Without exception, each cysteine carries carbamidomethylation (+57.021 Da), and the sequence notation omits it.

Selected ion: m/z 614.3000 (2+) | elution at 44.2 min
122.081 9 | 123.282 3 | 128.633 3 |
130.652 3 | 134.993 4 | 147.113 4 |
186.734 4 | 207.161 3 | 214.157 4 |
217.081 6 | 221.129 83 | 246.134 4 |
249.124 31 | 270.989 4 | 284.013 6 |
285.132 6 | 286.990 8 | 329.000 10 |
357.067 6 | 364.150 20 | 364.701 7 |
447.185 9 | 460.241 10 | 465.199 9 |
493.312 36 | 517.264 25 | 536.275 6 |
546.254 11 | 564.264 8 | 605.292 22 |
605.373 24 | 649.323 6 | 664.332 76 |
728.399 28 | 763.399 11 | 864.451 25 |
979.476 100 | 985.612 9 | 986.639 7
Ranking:
- TFDTVFGPESK, 99%
Modifications: none; Chemical formula: C56H82N12O19; Precursor mass error: +2.9 ppm; Matched intensity: 70%; Bond coverage: 7 of 10; Neutral mass: 1226.585 Da; Order not fixed by the main ion series: T1-F2, P8-S10
Annotation: 147.113 is y1 +K, 460.241 is y4 +PES, 517.264 is y5 +G, 664.332 is y6 +F, 763.399 is y7 +V, 864.451 is y8 +T, 979.476 is y9 +D, 249.124 is b2 +TF, 364.150 is b3 +D, 465.199 is b4 +T, 564.264 is b5 +V, 447.185 is b4-H2O, 546.254 is b5-H2O, 221.129 is a2, 536.275 is a5, 605.292 is prec-H2O++, 217.081 is internal DT

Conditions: Species sampled: Homo sapiens. How were the ions fragmented? By HCD.